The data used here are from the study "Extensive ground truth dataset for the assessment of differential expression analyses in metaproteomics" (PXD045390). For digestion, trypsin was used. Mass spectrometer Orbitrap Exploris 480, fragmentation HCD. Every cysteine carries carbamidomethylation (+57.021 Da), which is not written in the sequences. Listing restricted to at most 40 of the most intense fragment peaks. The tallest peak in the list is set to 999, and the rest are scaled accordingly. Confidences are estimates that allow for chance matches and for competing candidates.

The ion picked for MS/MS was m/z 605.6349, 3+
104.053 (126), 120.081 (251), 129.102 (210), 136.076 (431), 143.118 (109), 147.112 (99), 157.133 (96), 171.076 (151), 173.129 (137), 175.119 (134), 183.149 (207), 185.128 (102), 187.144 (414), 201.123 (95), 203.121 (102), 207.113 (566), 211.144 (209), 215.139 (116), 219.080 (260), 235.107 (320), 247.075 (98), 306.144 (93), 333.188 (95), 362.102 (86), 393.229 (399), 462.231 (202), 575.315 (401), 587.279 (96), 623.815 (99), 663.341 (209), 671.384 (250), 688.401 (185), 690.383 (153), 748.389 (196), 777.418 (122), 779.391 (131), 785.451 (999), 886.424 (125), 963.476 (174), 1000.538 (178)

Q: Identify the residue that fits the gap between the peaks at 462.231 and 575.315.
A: Gap: 113.084 | Match: leucine or isoleucine (L/I) | Residue mass: 113.084

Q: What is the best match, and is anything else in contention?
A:
1) SFATSTGYGSAPLIESAR (prob. 0.99)

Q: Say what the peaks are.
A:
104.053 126 ?
120.081 251 immonium F
129.102 210 ?
136.076 431 immonium Y
143.118 109 ?
147.112 99 ?
157.133 96 ?
171.076 151 ?
173.129 137 ?
175.119 134 y1
183.149 207 internal-PL-CO
185.128 102 ?
187.144 414 ?
201.123 95 ?
203.121 102 ?
207.113 566 a2
211.144 209 internal-PL
215.139 116 ?
219.080 260 ?
235.107 320 b2
247.075 98 ?
306.144 93 b3
333.188 95 y3
362.102 86 ?
393.229 399 y7^2
462.231 202 y4
575.315 401 y5
587.279 96 ?
623.815 99 ?
663.341 209 ?
671.384 250 ?
688.401 185 y6
690.383 153 ?
748.389 196 ?
777.418 122 ?
779.391 131 ?
785.451 999 y7
886.424 125 ?
963.476 174 ?
1000.538 178 y10
Another precursor seems to contribute: DMDASPLGFEK, charge 2, m/z 605.28; its peaks: y1 at 147.112 | b2 at 247.075 | b3 at 362.102 | y6 at 690.383 | y7 at 777.418 | y9 at 963.476